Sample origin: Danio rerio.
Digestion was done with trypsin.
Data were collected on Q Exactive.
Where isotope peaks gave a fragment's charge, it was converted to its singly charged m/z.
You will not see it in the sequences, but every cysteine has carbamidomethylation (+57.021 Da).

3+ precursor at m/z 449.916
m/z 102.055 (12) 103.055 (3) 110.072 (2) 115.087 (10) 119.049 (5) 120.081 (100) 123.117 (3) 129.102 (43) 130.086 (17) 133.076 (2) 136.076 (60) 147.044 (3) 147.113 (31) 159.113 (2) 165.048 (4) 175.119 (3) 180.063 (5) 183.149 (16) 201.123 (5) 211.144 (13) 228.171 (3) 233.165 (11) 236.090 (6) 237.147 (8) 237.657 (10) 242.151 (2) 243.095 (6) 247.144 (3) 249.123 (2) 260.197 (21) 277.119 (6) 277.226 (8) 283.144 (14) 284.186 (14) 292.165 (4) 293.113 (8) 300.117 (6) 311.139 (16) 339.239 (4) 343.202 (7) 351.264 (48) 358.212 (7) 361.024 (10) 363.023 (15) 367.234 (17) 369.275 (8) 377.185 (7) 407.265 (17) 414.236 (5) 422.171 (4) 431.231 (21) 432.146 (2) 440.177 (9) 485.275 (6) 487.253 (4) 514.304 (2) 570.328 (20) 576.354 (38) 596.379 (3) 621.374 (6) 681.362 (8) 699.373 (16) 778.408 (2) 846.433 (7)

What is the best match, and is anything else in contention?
{"YKPLFEYFIK": "high, 99%"}

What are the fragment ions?
y1+ (147.113), y2+ (260.197), y3+ (407.265), y4+ (570.328), y5+ (699.373), y6+ (846.433), b2+ (292.165), b6+ (778.408), y1-H2O+ (129.102), y1-NH3+ (130.086), y5-H2O+ (681.362), b4-NH3+ (485.275), internal KPL (339.239), internal PLF (358.212), internal PLFE (487.253), E immonium (102.055), F immonium (120.081), Y immonium (136.076)

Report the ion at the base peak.
That peak, m/z 120.081, is F immonium: the immonium ion of phenylalanine.

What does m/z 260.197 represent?
At m/z 260.197 the ion is y2+, which denotes the last 2 residues (IK), charge 1+.

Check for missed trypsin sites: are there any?
None present.